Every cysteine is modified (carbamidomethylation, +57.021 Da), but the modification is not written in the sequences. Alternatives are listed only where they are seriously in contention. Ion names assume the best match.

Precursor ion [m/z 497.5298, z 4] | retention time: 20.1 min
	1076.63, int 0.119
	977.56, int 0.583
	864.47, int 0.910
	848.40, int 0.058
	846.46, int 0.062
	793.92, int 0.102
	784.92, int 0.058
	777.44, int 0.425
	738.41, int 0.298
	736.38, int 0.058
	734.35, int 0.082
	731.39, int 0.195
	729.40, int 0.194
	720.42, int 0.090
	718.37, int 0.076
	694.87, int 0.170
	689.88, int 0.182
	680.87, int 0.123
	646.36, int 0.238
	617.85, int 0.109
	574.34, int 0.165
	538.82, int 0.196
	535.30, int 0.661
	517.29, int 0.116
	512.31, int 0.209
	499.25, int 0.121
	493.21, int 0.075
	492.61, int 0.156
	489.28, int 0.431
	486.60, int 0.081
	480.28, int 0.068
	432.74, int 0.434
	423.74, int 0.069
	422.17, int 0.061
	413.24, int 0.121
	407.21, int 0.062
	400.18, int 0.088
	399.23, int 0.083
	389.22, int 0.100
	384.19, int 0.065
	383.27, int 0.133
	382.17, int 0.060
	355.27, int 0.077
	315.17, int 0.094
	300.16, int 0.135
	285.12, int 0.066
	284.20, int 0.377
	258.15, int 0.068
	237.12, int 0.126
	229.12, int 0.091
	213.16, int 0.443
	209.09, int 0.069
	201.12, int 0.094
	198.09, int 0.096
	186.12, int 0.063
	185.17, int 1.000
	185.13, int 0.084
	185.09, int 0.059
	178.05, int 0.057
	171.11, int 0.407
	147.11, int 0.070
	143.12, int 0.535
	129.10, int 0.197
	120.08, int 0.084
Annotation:
147.11	y1 +K
535.30	y5
720.42	y7 +GK
777.44	y8 +G
389.22	y8 2+
864.47	y9 +S
432.74	y9 2+
977.56	y10 +L
489.28	y10 2+
1076.63	y11 +V
538.82	y11 2+
574.34	y12 2+ +A
617.85	y13 2+ +S
646.36	y14 2+ +G
689.88	y15 2+ +S
738.41	y16 2+ +P
492.61	y16 3+
213.16	b2 +VI
284.20	b3 +A
383.27	b4 +V
512.31	b5 +E
129.10	y1-H2O
846.46	y9-H2O
423.74	y9-H2O 2+
480.28	y10-H2O 2+
680.87	y15-H2O 2+
729.40	y16-H2O 2+
793.92	y17-H2O 2+
185.17	a2
355.27	a4
143.12	internal AV-CO
171.11	internal AV
185.09	internal PS
185.13	internal IA
186.12	internal GK
201.12	internal LS
229.12	internal VE
258.15	internal SAV
300.16	internal AVE
315.17	internal GSAV
400.18	internal PSGSA
413.24	internal IAVE
499.25	internal PSGSAV
Rank 1: VIAVEPSGSAVLSGGKPGPHK
How sure: near certain
Modified residues: none; Formula: C88H147N25O27; Theoretical neutral mass: 1986.0898 Da; Precursor error: +0.1 ppm; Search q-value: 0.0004; Protein: cysteine synthase (cysK, Q1Q2R6); Location: 200-220; Taxon: Kuenenia stuttgartiensis; Neutral mass: 1986.090 Da

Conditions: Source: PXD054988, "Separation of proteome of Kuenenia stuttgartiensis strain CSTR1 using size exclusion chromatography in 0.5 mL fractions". The sample derives from Candidatus Kuenenia stuttgartensis. Recorded for this sample: run type: fraction series; strain: CSTR1; material: cell extract; extract: size exclusion fraction F18 (0.5 mL); fraction: F18. For digestion, trypsin was used. How were the spectra acquired? On Orbitrap Fusion, using HCD.